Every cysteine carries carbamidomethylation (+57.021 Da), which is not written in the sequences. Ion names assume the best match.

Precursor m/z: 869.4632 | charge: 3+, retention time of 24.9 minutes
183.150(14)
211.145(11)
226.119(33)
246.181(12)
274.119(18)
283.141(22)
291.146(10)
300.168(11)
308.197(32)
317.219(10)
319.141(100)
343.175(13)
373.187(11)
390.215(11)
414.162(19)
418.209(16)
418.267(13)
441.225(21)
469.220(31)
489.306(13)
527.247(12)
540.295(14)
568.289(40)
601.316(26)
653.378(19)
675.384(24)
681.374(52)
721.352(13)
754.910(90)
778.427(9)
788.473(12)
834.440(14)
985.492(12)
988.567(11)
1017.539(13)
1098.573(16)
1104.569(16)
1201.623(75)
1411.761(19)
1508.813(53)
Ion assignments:
y2 +VK: 246.181
y3 +A: 317.219
y4 +T: 418.267
y5 +A: 489.306
y6 +W: 675.384
y7 +I: 788.473
y9 +ND: 1017.539
y10 +S: 1104.569
y11 +P: 1201.623
y11++: 601.316
y13 +PL: 1411.761
y14 +P: 1508.813
y14++: 754.910
b3 +GNF: 319.141
b4 +V: 418.209
b9: 985.492
b10 +L: 1098.573
a3: 291.146
a4: 390.215
internal LP-CO: 183.150
internal LP: 211.145
internal PQ: 226.119
internal PQG: 283.141
internal LPP: 308.197
internal GWV: 343.175
internal PSND: 414.162
internal PQGW: 469.220
internal PSNDI: 527.247
internal PQGWV: 568.289
internal PQGWVL: 681.374
Leading candidate: GNFVPQGWVLPPLPSNDIWATAVK
Estimated probability: 99%
Mods: none | Theoretical neutral mass: 2605.3693 Da | Share of listed intensity explained: 85% | Bond coverage: 14 of 23 | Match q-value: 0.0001 | Taxon: Homo sapiens | Order not fixed by the main ion series: G1-F3, P5-V9, P12-L13, N16-D17, V23-K24

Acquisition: The sample was prepared from Homo sapiens. Experimental condition: strain: 786-O; material: cell lysate immunoprecipitate; health: clear cell renal cell carcinoma; treatment: MG132; time: 6 h; extract: anti-WRNIP1 immunoprecipitation. The protease here was trypsin. These are HCD spectra acquired on Q Exactive HF.